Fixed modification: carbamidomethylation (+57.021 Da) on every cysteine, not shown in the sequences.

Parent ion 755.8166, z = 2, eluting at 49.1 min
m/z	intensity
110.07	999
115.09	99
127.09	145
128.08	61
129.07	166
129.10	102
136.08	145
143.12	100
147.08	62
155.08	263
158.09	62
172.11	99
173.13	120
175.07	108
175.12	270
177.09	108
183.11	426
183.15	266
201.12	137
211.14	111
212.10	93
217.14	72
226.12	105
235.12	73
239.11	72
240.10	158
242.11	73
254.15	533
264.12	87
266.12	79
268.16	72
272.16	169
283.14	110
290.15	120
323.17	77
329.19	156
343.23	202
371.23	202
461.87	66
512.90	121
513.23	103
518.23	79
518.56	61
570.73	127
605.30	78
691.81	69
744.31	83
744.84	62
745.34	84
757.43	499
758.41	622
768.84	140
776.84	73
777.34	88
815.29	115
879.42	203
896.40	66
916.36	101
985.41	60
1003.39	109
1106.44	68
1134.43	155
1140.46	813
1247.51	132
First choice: RDDIEDGDSMISSA - 85%
Modifications: none; Formula: C58H95N17O28S; Monoisotopic mass: 1509.6253 Da; Share of listed intensity explained: 8%; Bonds covered: 6 of 13; Protein: Protein polybromo-1 (PBRM1, Q86U86); Position in protein: 490-503; Organism: Homo sapiens; Precursor neutral mass: 1509.619 Da; Residues the ladder does not order: R1-D6, G7-D8, S13-A14
Fragment annotation:
1134.43 b10
1247.51 b11
1003.39 b9
177.09 y2
916.36 b8
264.12 y3
744.31 b6
1106.44 a10

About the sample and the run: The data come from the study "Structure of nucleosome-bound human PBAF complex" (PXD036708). The biological source of the sample is Homo sapiens. Structural study of the recombinant 13-subunit human PBAF chromatin remodeling complex bound to an in vitro acetylated nucleosome in the ADP-BeF3 state. Cross-linking mass spectrometry of the PBAF-nucleosome complex supported cryo-EM model building; the three runs are repeat injections of one cross-linked sample. Experimental condition: strain: Expi293F; material: purified recombinant PBAF complex bound to acetylated nucleosome; treatment: DSS cross-linking with ADP-BeF3. Protein digestion was performed with trypsin. Measured on Q Exactive (HCD).